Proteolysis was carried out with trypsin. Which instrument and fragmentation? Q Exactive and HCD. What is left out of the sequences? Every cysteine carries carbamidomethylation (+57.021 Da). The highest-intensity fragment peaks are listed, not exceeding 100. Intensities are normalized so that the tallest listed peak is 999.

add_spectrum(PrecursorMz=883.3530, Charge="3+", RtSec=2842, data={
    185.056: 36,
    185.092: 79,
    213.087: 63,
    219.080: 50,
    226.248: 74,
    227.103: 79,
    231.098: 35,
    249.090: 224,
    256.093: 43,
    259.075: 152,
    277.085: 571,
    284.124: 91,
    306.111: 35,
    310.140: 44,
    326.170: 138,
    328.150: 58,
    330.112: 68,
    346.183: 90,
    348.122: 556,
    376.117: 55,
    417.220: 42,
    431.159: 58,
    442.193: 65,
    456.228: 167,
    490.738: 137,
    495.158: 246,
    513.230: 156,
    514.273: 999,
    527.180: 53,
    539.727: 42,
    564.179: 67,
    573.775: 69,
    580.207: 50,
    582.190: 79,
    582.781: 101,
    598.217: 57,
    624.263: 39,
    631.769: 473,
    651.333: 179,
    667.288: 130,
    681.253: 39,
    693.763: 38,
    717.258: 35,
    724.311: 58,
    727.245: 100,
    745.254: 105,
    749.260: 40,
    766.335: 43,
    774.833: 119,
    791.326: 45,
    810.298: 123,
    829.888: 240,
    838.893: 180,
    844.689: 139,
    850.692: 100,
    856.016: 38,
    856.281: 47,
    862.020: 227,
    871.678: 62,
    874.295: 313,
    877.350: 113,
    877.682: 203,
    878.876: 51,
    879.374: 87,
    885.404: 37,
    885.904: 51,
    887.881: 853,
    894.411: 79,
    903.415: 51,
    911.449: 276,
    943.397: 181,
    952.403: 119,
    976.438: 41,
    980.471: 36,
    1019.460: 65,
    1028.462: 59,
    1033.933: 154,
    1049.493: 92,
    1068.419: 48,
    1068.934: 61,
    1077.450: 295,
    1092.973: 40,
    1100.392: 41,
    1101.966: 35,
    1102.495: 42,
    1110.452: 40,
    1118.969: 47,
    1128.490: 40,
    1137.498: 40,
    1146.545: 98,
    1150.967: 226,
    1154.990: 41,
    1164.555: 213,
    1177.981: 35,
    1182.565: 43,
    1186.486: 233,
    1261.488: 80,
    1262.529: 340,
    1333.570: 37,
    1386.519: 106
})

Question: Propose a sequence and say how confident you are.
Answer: M[+15.9949]EAM[+15.9949]SYEPETNAPSS[+79.9663]PYHPAGNR 0.99

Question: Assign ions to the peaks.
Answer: int PS = 185.092; b(2)-64 = 213.087; int AM[+15.9949] = 219.080; int EP = 227.103; int ET = 231.098; a(2) = 249.090; b(2)-18 = 259.075; b(2) = 277.085; b(3)-64 = 284.124; int AM[+15.9949]S = 306.111; int PET-18 = 310.140; y(6)^2 = 326.170; int PET = 328.150; b(3)-18 = 330.112; y(3) = 346.183; b(3) = 348.122; y(4) = 417.220; b(4)-64 = 431.159; int PETN = 442.193; y(8)^2 = 456.228; y(9)-98^2 = 490.738; b(4) = 495.158; int PETNA = 513.230; y(5) = 514.273; int M[+15.9949]SYE = 527.180; y(9)^2 = 539.727; b(5)-18 = 564.179; b(5) = 582.190; y(11)-98^2 = 582.781; y(11)^2 = 631.769; y(6) = 651.333; y(12)^2 = 667.288; b(6)-64 = 681.253; a(6) = 717.258; y(13)^2 = 724.311; b(6)-18 = 727.245; b(6) = 745.254; y(14)^2 = 774.833; y(21)^3 = 791.326; b(7)-64 = 810.298; y(16)-98^2 = 838.893; prec-98^3 = 850.692; b(7)-18 = 856.281; prec-64^3 = 862.020; b(7) = 874.295; prec-18^3 = 877.350; prec-17^3 = 877.682; y(16)-18^2 = 878.876; y(16)-17^2 = 879.374; y(16)^2 = 887.881; y(17)-98^2 = 903.415; y(8) = 911.449; y(17)-18^2 = 943.397; y(17)^2 = 952.403; y(9)-98 = 980.471; y(19)-98^2 = 1028.462; y(18)^2 = 1033.933; y(19)-17^2 = 1068.934; y(19)^2 = 1077.450; b(9) = 1100.392; y(20)-64^2 = 1118.969; y(21)-98^2 = 1137.498; y(20)^2 = 1150.967; y(11)-98 = 1164.555; y(21)-17^2 = 1177.981; y(21)^2 = 1186.486; y(11) = 1262.529; y(12) = 1333.570; b(12) = 1386.519